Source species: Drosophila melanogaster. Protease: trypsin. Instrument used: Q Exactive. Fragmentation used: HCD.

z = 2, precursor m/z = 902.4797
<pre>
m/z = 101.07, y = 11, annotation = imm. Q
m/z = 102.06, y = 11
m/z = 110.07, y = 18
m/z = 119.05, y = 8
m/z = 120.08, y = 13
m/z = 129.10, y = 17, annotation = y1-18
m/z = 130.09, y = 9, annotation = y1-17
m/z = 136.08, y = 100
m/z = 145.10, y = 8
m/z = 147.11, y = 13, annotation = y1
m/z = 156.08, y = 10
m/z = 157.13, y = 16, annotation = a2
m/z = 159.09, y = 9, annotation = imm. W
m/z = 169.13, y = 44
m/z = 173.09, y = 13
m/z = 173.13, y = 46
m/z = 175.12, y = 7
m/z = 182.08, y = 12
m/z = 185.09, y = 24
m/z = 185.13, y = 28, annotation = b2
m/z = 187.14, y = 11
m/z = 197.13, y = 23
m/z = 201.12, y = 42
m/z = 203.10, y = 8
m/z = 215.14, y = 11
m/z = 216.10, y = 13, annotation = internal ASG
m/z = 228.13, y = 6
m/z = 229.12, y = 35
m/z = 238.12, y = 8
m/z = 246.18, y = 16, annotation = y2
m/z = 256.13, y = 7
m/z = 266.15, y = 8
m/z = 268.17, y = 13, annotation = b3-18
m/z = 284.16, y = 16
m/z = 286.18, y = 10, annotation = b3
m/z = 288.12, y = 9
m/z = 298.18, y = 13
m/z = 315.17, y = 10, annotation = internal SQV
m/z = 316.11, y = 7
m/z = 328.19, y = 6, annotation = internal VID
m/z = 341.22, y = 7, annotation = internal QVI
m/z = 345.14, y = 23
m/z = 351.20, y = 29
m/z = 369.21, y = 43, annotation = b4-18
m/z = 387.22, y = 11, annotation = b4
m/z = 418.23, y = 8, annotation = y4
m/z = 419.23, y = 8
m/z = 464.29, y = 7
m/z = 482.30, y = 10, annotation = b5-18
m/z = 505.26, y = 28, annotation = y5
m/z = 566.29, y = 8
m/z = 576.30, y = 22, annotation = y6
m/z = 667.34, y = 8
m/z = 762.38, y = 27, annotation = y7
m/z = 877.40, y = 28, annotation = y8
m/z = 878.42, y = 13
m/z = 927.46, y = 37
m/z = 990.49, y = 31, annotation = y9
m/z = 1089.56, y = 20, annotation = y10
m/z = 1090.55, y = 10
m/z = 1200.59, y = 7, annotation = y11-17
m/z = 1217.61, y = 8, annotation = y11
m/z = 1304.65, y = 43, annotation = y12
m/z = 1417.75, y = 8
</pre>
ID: LATTISQVIDWASGDVK, 0.99
Modified residues: none
Monoisotopic mass: 1802.9414 Da
Error: +1.9 ppm
Intensity explained: 41%
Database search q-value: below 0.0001
Organism: Drosophila melanogaster
Neutral mass: 1802.945 Da